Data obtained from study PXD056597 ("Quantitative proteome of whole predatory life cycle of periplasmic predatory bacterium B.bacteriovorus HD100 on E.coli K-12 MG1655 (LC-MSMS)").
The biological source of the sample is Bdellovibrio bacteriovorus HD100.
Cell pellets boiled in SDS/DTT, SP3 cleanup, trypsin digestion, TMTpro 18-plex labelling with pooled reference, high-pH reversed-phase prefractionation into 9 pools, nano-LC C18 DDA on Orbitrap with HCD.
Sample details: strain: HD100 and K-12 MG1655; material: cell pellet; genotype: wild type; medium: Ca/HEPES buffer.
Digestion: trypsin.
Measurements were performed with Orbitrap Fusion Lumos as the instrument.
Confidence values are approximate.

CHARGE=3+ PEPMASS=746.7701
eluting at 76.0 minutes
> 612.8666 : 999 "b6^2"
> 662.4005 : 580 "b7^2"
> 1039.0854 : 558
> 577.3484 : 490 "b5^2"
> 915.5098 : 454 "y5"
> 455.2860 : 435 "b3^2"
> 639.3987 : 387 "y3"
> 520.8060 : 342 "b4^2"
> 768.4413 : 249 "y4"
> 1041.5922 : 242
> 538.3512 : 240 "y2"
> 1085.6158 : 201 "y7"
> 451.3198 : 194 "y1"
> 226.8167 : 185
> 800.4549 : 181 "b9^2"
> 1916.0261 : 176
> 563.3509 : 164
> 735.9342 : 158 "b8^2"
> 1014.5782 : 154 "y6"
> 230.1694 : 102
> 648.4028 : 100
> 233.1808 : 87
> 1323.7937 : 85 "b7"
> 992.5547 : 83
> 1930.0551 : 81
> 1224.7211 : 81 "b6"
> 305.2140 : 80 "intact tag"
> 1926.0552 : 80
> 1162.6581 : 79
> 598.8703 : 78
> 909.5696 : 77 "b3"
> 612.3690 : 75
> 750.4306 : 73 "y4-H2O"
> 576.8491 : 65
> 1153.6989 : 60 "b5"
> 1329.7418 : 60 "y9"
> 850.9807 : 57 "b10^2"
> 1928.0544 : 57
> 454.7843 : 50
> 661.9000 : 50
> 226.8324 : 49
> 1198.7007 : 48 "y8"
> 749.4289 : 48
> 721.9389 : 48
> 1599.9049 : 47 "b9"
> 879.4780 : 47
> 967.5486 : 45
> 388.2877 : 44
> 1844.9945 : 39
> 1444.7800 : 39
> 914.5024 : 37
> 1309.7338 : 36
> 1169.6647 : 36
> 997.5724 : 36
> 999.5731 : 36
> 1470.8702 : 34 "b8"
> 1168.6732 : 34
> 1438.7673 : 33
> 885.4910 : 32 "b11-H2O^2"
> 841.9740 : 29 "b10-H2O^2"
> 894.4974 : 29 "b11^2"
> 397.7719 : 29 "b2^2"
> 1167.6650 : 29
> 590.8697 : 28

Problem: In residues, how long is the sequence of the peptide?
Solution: A total of 12 residues.

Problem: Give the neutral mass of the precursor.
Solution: 2237.288 Da [(m/z − 1.00728) × 3].

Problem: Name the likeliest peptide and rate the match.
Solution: [+304.2071]-GK[+304.2071]DMIAVFETSK[+304.2071] - confident, 99%

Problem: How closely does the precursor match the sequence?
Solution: Computed m/z 746.7710, giving -1.2 ppm error.